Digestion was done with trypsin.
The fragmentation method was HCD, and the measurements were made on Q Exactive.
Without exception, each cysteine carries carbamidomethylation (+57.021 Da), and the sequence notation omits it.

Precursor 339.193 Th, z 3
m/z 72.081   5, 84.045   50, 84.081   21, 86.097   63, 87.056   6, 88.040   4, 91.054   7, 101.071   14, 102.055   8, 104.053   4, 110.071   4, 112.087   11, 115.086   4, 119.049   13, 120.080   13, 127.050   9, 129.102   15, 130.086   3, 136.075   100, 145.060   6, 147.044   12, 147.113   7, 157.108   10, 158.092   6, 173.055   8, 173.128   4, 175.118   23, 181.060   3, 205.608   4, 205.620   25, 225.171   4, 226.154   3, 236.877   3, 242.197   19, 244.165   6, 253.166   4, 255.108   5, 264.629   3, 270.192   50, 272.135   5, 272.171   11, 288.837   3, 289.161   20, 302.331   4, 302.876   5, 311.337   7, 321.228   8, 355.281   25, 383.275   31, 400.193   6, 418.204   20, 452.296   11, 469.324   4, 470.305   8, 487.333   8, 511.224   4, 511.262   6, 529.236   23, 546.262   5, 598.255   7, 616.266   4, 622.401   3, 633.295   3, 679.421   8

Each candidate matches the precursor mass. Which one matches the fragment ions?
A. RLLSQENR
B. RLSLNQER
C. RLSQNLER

Candidate A.

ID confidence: 99%
Fragment annotation:
86.097 imm L/I
270.192 b2
84.045 imm E-H2O
383.275 b3
355.281 a3
175.118 y1
529.236 y4-NH3
289.161 y2
418.204 y3
242.197 a2
101.071 imm Q
112.087 imm R-NH3
452.296 b4-H2O
157.108 y1-H2O
470.305 b4
102.055 imm E
158.092 y1-NH3
400.193 y3-H2O
87.056 imm N
272.135 y2-NH3
546.262 y4
253.166 b2-NH3
616.266 y5-NH3
264.629 y4-H2O++
633.295 y5